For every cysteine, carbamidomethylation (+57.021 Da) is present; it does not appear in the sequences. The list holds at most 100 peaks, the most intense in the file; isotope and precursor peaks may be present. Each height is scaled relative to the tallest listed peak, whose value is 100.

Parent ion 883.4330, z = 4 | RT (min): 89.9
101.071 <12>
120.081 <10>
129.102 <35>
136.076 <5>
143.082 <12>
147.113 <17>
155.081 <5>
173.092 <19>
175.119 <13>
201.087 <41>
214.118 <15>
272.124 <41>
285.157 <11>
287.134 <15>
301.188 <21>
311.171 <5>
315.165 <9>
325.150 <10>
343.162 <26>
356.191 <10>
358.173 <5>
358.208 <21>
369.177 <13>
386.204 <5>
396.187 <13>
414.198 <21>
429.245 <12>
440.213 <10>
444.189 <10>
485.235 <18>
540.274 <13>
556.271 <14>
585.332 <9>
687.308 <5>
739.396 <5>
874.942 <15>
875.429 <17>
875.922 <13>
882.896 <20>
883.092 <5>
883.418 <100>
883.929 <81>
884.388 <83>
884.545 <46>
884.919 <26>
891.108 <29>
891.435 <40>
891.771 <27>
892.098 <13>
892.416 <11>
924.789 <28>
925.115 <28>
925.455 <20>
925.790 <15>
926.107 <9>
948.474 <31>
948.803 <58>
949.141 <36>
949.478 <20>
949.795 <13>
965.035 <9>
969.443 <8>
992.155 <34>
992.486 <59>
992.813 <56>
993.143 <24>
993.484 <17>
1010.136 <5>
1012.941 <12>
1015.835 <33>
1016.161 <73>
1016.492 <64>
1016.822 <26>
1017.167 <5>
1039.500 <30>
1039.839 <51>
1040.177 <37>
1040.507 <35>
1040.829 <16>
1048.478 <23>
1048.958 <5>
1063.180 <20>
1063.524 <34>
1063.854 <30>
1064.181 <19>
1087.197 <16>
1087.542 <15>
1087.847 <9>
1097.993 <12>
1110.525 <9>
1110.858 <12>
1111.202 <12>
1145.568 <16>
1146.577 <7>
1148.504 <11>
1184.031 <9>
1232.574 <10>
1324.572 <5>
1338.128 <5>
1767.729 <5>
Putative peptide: AEAAAAAMATPARPGEAEDAAERPLQDEPAAAAGPGK isolated at M+1
Reliability: 0.65
Also possible: EAAAAAMATPARPGEAEDAAERPLQDEPAAAAAGPGK isolated at M+1 0.25
Neutral mass: 3529.703 Da (M+1 peak)
Peak identities (first sequence): 101.07 -> imm Q, 129.10 -> y1-H2O, 143.08 -> int(AA), 147.11 -> y1, 155.08 -> int(PG), 173.09 -> a2, 201.09 -> b2, 214.12 -> int(AAA), 272.12 -> b3, 285.16 -> int(AAAA), 301.19 -> y3, 311.17 -> int(PAAA), 315.17 -> a4, 325.15 -> b4-H2O, 343.16 -> b4, 358.21 -> y4, 369.18 -> int(EPAA), 386.20 -> a5, 396.19 -> b5-H2O, 414.20 -> b5, 429.25 -> y5, 485.24 -> b6, 556.27 -> b7, 687.31 -> b8, 739.40 -> y9, 874.94 -> y18++, 891.11 -> y27+++, 891.44 -> y27+++ M+1, 891.77 -> y27+++ M+2, 892.10 -> y27+++ M+3, 924.79 -> y28+++, 925.12 -> y28+++ M+1, 925.46 -> y28+++ M+2, 925.79 -> y28+++ M+3, 948.47 -> y29+++, 948.80 -> y29+++ M+1, 949.14 -> y29+++ M+2, 949.48 -> y29+++ M+3, 992.16 -> y30+++, 992.49 -> y30+++ M+1, 992.81 -> y30+++ M+2, 993.14 -> y30+++ M+3, 1015.84 -> y31+++, 1016.16 -> y31+++ M+1, 1016.49 -> y31+++ M+2, 1016.82 -> y31+++ M+3, 1039.50 -> y32+++, 1039.84 -> y32+++ M+1, 1040.18 -> y32+++ M+2, 1040.51 -> y32+++ M+3, 1063.18 -> y33+++, 1110.53 -> y35+++, 1110.86 -> y35+++ M+1, 1111.20 -> y35+++ M+2

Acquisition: The sample under study is from Homo sapiens. Conditions of this sample: strain: primary erythroid progenitor (CFU-E) cells; material: whole cell lysate; clinical group: healthy donor; treatment: unstimulated, growth factor deprived; method: label-free LC-MS/MS, Q Exactive. Fragmentation | HCD.